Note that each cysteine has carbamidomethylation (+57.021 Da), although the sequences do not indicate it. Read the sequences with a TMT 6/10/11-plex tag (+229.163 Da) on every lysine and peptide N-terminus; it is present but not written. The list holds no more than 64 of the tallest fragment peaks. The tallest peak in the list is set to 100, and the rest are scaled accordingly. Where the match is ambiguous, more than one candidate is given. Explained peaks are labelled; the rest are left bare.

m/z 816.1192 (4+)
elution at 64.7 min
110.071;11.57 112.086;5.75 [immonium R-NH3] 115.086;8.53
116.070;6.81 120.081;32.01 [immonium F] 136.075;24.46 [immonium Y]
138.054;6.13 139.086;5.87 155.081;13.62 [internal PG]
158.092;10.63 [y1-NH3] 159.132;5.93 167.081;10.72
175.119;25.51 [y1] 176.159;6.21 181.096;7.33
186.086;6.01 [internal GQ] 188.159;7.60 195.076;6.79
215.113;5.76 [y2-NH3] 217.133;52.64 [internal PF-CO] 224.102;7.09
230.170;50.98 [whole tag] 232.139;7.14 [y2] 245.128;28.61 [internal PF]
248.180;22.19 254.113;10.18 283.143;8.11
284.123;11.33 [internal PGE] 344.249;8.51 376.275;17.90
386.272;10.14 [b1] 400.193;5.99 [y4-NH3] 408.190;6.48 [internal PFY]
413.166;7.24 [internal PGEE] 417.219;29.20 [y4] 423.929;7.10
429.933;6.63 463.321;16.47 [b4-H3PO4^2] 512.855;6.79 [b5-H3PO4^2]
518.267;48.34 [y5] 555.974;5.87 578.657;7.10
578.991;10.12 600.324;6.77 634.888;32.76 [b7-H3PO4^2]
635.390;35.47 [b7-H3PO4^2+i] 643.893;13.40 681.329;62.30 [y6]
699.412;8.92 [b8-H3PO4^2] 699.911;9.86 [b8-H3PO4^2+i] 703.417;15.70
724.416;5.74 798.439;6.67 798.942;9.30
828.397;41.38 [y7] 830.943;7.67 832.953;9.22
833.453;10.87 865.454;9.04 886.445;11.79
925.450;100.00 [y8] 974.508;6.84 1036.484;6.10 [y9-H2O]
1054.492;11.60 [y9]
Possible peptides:
  RLKS[+79.9663]VEDEM[+15.9949]DS[+79.9663]PGEEPFYTGQGR | confident, 99%
Chemical formula: C127[13C]8H213N33[15N]2O52P2S | Explained intensity: 70% | Bond coverage: 9 of 22 | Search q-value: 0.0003 | Protein: Nuclear factor 1 A-type (NFIA, Q12857) | Residues: 277-299 | Organism: Homo sapiens | Precursor neutral mass: 3260.448 Da | Order not fixed by the main ion series: L2-E14, G20-Q21

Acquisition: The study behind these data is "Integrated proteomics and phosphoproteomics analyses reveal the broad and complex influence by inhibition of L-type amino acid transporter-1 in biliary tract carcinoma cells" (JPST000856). The sample originates from Homo sapiens. Conditions of this sample: strain: KKU-100; material: biliary tract cancer cells; extract: IMAC phosphopeptide enrichment. Proteolytic enzyme: trypsin. Which instrument? Q Exactive.